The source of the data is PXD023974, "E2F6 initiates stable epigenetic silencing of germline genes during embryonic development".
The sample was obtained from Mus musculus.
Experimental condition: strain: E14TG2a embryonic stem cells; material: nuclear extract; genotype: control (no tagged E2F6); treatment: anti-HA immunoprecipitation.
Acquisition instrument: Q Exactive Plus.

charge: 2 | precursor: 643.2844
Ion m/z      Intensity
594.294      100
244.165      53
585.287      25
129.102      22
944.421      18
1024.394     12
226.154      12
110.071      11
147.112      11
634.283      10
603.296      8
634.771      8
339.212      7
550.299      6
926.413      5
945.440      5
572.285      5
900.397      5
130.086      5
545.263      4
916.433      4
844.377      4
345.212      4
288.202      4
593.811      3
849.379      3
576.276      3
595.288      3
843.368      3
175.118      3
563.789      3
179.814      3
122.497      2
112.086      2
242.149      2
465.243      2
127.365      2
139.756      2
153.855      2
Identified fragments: y1 +K = 147.11, y2 +P = 244.17, y3 +T = 345.21, y5 +C(cam)A = 576.28, y8 +GSE = 849.38, y1-H2O = 129.10, y1-NH3 = 130.09, y2-H2O = 226.15, b3-H3PO4 = 339.21, b8-H3PO4 = 843.37, b9-H3PO4 = 944.42, b9-H2O = 1024.39, prec-H3PO4 2+ = 594.29, prec-NH3 2+ = 634.77, imm. R-NH3 = 112.09, b9-H3PO4 isotope = 945.44
Proposed peptides: {"RIS(ph)GSEC(cam)ATPK": "fairly high, 90%", "RISGS(ph)EC(cam)ATPK": "very low, 5%"}
Too few site-determining ions to place the modification firmly.
Calculated monoisotopic mass: 1284.5534 Da; Precursor mass error: +0.7 ppm; Explained intensity: 69%; Protein's organism: Mus musculus; Observed mass: 1284.554 Da; Residues the ladder does not order: R1-S3, G4-E6, C7-A8